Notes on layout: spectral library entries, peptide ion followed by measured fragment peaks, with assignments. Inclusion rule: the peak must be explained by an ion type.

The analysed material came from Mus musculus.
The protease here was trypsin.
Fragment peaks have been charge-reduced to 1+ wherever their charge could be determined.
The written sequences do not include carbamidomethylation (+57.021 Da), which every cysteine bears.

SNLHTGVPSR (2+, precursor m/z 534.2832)
110.0714 58 immonium H
131.0810 11 int. TG-CO
159.0760 7 int. TG
175.1188 16 y1
185.0554 7 b2-NH3
202.0817 54 b2
239.1134 7 int. HT
251.1491 9 int. LH
342.1764 14 y3-NH3
359.2035 29 y3
452.2230 13 b4
515.2945 53 y5
553.2747 10 b5
598.3332 6 y6-H2O
616.3448 100 y6
709.3596 6 b7
735.3867 49 y7-H2O
753.3995 92 y7
866.4827 17 y8
1067.5587 59 precursor
Confidence: 99%

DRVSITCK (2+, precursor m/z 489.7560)
129.1021 100 y1-H2O
130.0863 62 y1-NH3
133.0428 47 immonium C(cam)
147.1126 84 y1
255.1094 16 b2-NH3
307.1430 53 y2
408.1904 19 y3
458.2362 25 b4
543.3237 25 a5
571.3205 50 b5
644.3750 20 a6
654.3568 40 b6-H2O
672.3675 67 b6
707.3718 12 y6
804.3974 32 a7
832.3939 31 b7
863.4761 57 y7
Confidence: 99%